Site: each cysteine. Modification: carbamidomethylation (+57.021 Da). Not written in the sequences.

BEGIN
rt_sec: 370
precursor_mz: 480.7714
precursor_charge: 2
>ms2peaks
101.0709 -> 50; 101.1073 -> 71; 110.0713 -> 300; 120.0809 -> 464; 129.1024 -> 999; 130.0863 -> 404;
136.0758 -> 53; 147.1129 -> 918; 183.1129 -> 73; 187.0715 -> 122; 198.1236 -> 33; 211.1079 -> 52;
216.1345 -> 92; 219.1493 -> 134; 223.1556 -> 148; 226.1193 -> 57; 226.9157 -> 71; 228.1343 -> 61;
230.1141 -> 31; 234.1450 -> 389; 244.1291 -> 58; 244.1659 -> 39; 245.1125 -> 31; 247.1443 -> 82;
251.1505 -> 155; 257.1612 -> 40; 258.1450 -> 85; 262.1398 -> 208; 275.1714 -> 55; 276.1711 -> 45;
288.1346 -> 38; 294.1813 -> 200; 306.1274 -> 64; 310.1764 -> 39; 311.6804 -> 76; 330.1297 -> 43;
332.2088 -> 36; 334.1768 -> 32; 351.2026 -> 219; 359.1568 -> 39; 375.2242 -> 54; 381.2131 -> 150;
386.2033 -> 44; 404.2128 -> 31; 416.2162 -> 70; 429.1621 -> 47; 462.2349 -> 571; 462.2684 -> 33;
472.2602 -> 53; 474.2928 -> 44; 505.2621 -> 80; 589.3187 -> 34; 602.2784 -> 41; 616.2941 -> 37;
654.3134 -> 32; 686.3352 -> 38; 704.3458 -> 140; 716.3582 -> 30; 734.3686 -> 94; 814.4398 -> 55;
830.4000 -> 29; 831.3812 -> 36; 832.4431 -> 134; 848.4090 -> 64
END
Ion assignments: 147.1129 y1+, 262.1398 y2+, 375.2242 y3+, 474.2928 y4+, 589.3187 y5+, 704.3458 y6+, 832.4431 y7+, 244.1291 b4++, 129.1024 y1-H2O+, 130.0863 y1-NH3+, 245.1125 y2-NH3+, 686.3352 y6-H2O+, 101.1073 a1+, 472.2602 p-NH3++, 330.1297 internal DDV, 359.1568 internal KDD
Assignment: KKDDVLDK
P(correct): 99%
Elemental formula: C41H73N11O15
Calculated mass: 959.5288 Da
Mass error: -0.5 ppm
Matched intensity: 41%
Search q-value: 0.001
Order taken from the database: none

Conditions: The proteins had been digested by trypsin. Precursors were fragmented using HCD; instrument: Orbitrap Exploris 480.